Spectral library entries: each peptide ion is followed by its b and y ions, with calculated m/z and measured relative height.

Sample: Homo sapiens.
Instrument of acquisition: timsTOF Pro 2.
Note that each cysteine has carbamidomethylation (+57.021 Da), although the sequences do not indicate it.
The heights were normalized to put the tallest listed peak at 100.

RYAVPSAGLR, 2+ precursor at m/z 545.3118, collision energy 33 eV
391.209 | 55 [b3]
416.262 | 71 [y4]
490.277 | 52 [b4]
503.294 | 37 [y5]
600.346 | 48 [y6]
674.362 | 100 [b6]
770.452 | 35 [y8]
802.421 | 60 [b8]
915.505 | 16 [b9]
933.515 | 50 [y9]

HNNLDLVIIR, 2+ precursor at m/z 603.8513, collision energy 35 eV
252.109 | 27 [b2]
288.203 | 13 [y2]
366.152 | 24 [b3]
401.287 | 25 [y3]
479.236 | 22 [b4]
500.355 | 20 [y4]
594.263 | 22 [b5]
613.440 | 100 [y5]
707.347 | 17 [b6]
728.466 | 74 [y6]
806.416 | 37 [b7]
841.551 | 44 [y7]
919.500 | 28 [b8]
955.594 | 85 [y8]
1032.584 | 33 [b9]
1069.636 | 68 [y9]

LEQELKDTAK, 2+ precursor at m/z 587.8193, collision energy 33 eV
371.193 | 41 [b3]
434.225 | 74 [y4]
500.235 | 54 [b4]
562.320 | 35 [y5]
675.404 | 51 [y6]
804.446 | 63 [y7]
856.441 | 7 [b7]
932.505 | 100 [y8]
957.489 | 93 [b8]
1028.526 | 42 [b9]
1061.547 | 55 [y9]

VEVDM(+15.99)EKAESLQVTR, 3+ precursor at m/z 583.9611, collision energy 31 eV
229.118 | 26 [b2]
276.167 | 37 [y2]
375.235 | 28 [y3]
503.294 | 25 [y4]
516.296 | 10 [y9++]
567.753 | 34 [b10++]
580.817 | 47 [y10++]
616.378 | 38 [y5]
654.335 | 52 [y11++]
703.410 | 60 [y6]
711.848 | 70 [y12++]
719.292 | 35 [b6]
761.383 | 100 [y13++]
825.904 | 69 [y14++]
832.452 | 37 [y7]
847.387 | 24 [b7]
903.489 | 21 [y8]
1031.584 | 15 [y9]
1047.466 | 27 [b9]
1134.498 | 15 [b10]
1160.627 | 18 [y10]
1247.582 | 23 [b11]